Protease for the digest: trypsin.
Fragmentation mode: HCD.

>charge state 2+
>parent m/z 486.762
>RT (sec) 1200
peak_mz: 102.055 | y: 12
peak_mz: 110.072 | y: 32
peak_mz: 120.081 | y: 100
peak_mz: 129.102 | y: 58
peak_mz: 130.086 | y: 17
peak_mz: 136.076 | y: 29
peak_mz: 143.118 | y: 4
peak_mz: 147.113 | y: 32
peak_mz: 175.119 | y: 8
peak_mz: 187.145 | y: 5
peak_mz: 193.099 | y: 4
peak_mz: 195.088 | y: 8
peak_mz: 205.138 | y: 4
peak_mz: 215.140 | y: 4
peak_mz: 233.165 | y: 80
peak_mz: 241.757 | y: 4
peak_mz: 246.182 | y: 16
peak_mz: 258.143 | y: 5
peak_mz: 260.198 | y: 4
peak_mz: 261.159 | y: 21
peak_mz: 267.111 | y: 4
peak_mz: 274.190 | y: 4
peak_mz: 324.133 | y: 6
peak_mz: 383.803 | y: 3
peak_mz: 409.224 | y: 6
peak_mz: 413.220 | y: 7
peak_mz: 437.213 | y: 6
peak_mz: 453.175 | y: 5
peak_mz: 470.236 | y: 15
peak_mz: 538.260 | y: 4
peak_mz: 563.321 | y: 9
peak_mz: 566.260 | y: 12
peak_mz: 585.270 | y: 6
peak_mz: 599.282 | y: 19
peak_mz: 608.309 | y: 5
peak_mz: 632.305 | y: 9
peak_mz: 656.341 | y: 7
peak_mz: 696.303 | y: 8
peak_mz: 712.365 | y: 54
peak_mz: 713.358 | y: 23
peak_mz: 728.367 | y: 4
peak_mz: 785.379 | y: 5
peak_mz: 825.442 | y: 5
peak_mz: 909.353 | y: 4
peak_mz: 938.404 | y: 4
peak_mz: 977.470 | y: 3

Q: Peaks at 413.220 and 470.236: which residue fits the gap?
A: The gap is 57.016, which matches glycine (G), residue mass 57.021.

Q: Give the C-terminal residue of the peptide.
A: Lysine, written K.

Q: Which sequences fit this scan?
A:
- FILEGHEK | 99%

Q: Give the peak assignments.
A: 102.055 -> E immonium; 110.072 -> H immonium; 120.081 -> F immonium; 129.102 -> y1-18; 130.086 -> y1-17; 147.113 -> y1; 195.088 -> int. GH; 233.165 -> a2; 258.143 -> y2-18; 261.159 -> b2; 267.111 -> int. HE; 324.133 -> int. EGH; 413.220 -> y3; 437.213 -> int. LEGH; 453.175 -> int. EGHE; 470.236 -> y4; 599.282 -> y5; 712.365 -> y6; 825.442 -> y7

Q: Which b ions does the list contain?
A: b2.

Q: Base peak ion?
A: The identity of the m/z 120.081 peak is F immonium: the immonium ion of phenylalanine.